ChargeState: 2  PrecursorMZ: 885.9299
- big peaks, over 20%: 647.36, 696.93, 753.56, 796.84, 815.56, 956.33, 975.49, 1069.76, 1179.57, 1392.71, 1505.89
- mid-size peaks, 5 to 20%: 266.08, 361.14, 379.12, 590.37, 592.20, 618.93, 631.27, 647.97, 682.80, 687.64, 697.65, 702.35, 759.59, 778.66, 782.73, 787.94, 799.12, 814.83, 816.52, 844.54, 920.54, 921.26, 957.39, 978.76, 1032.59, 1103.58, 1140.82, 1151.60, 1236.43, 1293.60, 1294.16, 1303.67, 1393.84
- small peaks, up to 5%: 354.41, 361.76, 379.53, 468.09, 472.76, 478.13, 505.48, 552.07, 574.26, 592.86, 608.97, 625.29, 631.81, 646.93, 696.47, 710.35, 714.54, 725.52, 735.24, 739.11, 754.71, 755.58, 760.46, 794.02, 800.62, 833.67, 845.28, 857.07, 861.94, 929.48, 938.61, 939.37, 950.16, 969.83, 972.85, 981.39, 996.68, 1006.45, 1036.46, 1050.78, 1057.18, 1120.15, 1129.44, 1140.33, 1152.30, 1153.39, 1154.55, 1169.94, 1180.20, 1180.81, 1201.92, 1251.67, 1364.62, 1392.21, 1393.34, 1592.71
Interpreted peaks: 1392.71 b10, 1505.89 b11, 1179.57 b7, 815.56 b4, 956.33 y9, 975.49 b5, 1069.76 y10, 379.12 y3, 266.08 y2, 702.35 b3, 592.20 y6, 1151.60 a7, 1032.59 b6, 816.52 b4 isotope, 631.27 b2, 1293.60 b9, 1303.67 y12, 361.14 y3-H2O, 478.13 y4, 1592.71 b12, 574.26 y6-H2O
Rank 1: [+304.2071]-YYALC[+57.0215]GFGGVLSC[+57.0215]
Confidence: 99%
PTMs: a TMTpro tag on the N-terminus, carbamidomethylation on C5 and carbamidomethylation on C13
Formula: C74[13C]7H120N16[15N]2O22S2
Theoretical neutral mass: 1769.8442 Da
Intensity explained: 44%
Bonds covered: 11 of 12
Protein match: Solute carrier family 25 member 3 (Slc25a3, Q8VEM8)
Species: Mus musculus
Termini: one end was not made by the enzyme

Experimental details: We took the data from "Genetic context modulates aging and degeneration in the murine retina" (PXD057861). Taxonomy: Mus musculus. Recorded for this sample: material: retina; mixed conditions: nine mouse strains at 4, 12 and 18 months, both sexes, plus pooled carrier channel. Proteins were cut into peptides with trypsin. Spectra from Orbitrap Eclipse, fragmentation method CID. MS2 resolution: low (0.5 m/z tolerance).